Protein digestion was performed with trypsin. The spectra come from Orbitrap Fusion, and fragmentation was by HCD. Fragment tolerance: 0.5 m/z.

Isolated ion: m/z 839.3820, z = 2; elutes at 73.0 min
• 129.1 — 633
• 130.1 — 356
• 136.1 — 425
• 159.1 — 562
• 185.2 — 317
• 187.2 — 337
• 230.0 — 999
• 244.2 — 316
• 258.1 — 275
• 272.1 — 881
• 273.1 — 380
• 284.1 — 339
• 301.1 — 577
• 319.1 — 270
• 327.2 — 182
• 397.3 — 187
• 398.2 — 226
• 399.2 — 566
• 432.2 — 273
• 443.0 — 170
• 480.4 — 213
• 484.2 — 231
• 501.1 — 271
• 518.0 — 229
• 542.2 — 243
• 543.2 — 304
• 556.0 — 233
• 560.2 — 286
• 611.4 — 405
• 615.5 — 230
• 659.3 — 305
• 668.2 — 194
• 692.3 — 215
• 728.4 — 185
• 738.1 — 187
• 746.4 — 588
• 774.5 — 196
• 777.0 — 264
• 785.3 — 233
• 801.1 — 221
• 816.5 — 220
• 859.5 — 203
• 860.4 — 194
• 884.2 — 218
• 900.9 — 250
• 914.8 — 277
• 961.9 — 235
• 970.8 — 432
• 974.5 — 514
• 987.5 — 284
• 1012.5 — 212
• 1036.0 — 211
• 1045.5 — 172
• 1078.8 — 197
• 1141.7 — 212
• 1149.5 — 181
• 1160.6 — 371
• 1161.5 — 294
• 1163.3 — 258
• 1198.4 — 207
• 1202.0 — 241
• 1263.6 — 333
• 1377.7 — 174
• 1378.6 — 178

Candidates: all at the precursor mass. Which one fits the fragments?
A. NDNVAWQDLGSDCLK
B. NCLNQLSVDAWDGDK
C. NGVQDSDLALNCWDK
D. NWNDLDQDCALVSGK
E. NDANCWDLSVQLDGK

E (NDANCWDLSVQLDGK). Matched b and y ions: 3 for A, 2 for B, 2 for C, 5 for D and 13 for E.

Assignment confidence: very high, 99%
Labelled peaks: 129.1 y1-H2O, 159.1 imm W, 230.0 b2, 284.1 b3-NH3, 301.1 b3, 319.1 y3, 398.2 b4-NH3, 432.2 y4, 501.1 b5-NH3, 518.0 b5, 542.2 y5-H2O, 543.2 y5-NH3, 560.2 y5, 659.3 y6, 728.4 y7-H2O, 746.4 y7, 801.1 b7-H2O, 859.5 y8, 974.5 y9, 1160.6 y10, 1161.5 y10 13C, 1263.6 y11, 1377.7 y12, 1378.6 y12 13C